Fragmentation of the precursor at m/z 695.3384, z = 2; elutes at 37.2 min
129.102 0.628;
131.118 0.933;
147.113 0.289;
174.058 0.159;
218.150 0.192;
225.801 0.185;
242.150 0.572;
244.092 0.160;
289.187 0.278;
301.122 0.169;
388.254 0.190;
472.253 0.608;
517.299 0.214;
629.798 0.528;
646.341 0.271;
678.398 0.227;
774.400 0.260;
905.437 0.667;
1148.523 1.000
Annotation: 147.113: y1 +K | 218.150: y2 +A | 289.187: y3 +A | 388.254: y4 +V | 517.299: y5 +E | 646.341: y6 +E | 774.400: y7 +Q | 905.437: y8 +M | 1148.523: y10 +DQ | 242.150: b2 +IQ | 129.102: y1-H2O | 244.092: int QD
Possible identities:
#1 IQDQMQEEVAAK, probability 99%
Modifications: none | Bonds covered: 9 of 11 | From protein: CDC5-like protein (cdc5, A7UP12) | Protein positions: 800-811

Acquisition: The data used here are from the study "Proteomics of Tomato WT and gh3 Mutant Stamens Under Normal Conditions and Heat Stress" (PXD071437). Species of origin: Solanum lycopersicum. Experimental condition: strain: Micro-Tom; material: stamens from 10 mm floral buds. Cleaved with trypsin. The peptides were measured on Q Exactive.